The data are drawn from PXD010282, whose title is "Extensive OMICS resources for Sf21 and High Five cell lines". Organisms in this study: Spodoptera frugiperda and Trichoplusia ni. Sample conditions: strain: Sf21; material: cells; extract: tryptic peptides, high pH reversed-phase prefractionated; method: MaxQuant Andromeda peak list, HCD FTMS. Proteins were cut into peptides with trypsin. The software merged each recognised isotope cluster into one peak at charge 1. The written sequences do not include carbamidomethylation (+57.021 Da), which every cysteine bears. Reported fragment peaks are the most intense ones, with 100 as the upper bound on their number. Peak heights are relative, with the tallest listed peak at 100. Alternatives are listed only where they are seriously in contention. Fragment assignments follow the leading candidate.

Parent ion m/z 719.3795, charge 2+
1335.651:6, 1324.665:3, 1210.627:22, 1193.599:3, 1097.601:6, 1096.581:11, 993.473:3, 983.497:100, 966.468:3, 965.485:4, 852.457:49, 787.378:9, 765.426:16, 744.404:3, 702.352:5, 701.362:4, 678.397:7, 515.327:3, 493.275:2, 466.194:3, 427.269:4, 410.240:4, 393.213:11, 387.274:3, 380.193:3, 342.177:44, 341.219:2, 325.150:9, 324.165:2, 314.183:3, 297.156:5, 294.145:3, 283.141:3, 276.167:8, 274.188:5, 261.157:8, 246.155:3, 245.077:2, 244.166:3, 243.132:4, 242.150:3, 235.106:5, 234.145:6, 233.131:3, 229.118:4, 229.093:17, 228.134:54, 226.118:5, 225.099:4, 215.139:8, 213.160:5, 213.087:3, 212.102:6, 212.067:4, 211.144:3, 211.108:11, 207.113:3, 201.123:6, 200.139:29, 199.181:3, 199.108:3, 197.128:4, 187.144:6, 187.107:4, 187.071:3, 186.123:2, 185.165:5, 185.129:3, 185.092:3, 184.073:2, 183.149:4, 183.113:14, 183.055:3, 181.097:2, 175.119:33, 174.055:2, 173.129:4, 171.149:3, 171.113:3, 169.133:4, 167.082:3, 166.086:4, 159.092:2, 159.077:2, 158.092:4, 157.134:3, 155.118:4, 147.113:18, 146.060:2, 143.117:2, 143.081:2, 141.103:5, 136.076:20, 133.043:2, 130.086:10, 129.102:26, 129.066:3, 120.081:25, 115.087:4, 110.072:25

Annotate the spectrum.
Y immonium: 136.08
y1-NH3+: 158.09
y1+: 175.12
internal-IV-CO: 185.17
a2+: 200.14
b2-NH3+: 211.11
internal-IV: 213.16
b2+: 228.13
internal-NN: 229.09
internal-QI: 242.15
y2+: 274.19
a3+: 314.18
b3-H2O+: 324.17
b3-NH3+: 325.15
internal-QIV: 341.22
b3+: 342.18
y3+: 387.27
internal-SSYQ: 466.19
y4+: 515.33
y5+: 678.40
y6+: 765.43
y7+: 852.46
y8-H2O+: 965.49
y8-NH3+: 966.47
y8+: 983.50
y9+: 1096.58
y10-NH3+: 1193.60
y10+: 1210.63
y11+: 1324.67

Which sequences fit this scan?
INNIMSSYQIVR, probability 99%

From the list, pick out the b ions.
b2 and b3.

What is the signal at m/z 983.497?
m/z 983.497 is identified as y8+, representing the last 8 residues (MSSYQIVR), charge 1+.

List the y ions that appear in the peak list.
y1, y2, y3, y4, y5, y6, y7, y8, y9, y10 and y11.

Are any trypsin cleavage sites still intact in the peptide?
Missed sites: 0.